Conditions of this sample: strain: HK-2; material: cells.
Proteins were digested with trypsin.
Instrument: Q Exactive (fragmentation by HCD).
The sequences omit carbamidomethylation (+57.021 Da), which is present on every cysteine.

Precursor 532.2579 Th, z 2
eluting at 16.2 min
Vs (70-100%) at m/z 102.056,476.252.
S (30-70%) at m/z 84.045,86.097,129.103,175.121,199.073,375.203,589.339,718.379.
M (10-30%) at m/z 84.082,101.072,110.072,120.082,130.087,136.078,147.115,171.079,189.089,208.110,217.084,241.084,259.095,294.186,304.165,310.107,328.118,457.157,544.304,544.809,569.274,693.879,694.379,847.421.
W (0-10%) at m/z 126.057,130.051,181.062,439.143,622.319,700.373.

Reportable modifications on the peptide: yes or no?
Nope.

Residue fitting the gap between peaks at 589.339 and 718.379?
The gap is 129.040, which matches glutamate (E), residue mass 129.043.

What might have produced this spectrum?
1) ESEELTAER 0.99

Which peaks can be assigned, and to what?
84.045 is imm(E-H2O) | 86.097 is imm(L/I) | 102.056 is a1+ | 175.121 is y1+ | 189.089 is a2+ | 199.073 is b2-H2O+ | 217.084 is b2+ | 241.084 is EE-H2O internal | 259.095 is EE internal | 304.165 is y2+ | 328.118 is b3-H2O+ | 375.203 is y3+ | 457.157 is b4-H2O+ | 476.252 is y4+ | 589.339 is y5+ | 700.373 is y6-H2O+ | 718.379 is y6+ | 847.421 is y7+

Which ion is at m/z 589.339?
m/z 589.339 is assigned as y5+, that is, the last 5 residues (LTAER), charge 1+.

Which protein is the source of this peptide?
Protein disulfide-isomerase (P4HB, P07237), residues 330 to 338.

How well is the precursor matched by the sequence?
With a calculated m/z of 532.2487, the error comes to +17.2 ppm.